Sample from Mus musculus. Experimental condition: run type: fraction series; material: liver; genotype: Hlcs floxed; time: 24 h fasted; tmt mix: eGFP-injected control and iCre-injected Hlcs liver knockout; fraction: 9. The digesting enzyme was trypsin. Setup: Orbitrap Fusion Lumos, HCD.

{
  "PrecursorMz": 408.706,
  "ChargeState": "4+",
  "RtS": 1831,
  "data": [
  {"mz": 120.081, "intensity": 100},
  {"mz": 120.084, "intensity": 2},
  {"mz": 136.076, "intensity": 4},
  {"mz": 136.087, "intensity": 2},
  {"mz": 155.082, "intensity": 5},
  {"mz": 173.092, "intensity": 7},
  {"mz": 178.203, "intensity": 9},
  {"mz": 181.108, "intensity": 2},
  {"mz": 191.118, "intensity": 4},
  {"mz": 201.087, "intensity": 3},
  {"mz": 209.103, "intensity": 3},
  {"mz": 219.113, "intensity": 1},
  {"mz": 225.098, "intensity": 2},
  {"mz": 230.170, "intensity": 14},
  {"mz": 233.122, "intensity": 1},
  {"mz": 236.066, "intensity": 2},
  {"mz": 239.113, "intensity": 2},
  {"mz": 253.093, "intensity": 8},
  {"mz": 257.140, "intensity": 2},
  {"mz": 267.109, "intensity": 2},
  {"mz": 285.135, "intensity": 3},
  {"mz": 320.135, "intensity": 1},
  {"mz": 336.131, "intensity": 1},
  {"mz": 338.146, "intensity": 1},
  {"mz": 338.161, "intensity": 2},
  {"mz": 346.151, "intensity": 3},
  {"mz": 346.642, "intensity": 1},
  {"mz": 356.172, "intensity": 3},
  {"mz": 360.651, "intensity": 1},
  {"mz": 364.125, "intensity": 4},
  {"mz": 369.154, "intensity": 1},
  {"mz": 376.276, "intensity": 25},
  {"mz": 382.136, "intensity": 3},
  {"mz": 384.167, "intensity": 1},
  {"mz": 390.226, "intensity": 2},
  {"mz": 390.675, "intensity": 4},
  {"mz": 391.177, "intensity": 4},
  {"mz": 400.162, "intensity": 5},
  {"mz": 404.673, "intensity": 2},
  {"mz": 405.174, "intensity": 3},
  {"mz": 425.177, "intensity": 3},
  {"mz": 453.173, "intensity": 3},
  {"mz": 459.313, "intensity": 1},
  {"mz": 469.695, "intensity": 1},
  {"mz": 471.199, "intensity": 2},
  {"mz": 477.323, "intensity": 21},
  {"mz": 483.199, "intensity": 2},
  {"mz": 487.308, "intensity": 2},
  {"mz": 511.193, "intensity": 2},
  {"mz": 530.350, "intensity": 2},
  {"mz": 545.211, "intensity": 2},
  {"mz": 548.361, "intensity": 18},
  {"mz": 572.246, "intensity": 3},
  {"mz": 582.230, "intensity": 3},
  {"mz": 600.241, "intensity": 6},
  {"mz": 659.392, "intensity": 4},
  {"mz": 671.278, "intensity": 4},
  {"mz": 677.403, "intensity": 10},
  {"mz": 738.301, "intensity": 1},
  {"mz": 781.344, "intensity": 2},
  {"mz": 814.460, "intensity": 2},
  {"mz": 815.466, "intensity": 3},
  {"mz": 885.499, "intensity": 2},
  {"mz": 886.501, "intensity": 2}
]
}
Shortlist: {"FAEDHFAHEATK[TMT6plex]": "very high, 99%"}
Theoretical neutral mass: 1630.7943 Da; Share of listed intensity explained: 80%
Peak labels: Imm-F at 120.081; int. AT-H2O at 155.082; int. AT at 173.092; int. AH-CO at 181.108; a2 at 191.118; int. AE at 201.087; int. AH at 209.103; b2 at 219.113; int. DH-CO at 225.098; intact tag at 230.170; int. HE-CO at 239.113; int. DH at 253.093; int. HF-CO at 257.140; int. HE at 267.109; int. HF at 285.135; int. AHE-H2O at 320.135; int. AHE at 338.146; int. HFA at 356.172; int. EDH-H2O at 364.125; y1 at 376.276; int. EDH at 382.136; int. DHF at 400.162; int. AEDH at 453.173; y2-H2O at 459.313; int. DHFA at 471.199; y2 at 477.323; y3-H2O at 530.350; y3 at 548.361; a5 at 572.246; b5-H2O at 582.230; b5 at 600.241; y4-H2O at 659.392; y4 at 677.403; y5 at 814.460; y6 at 885.499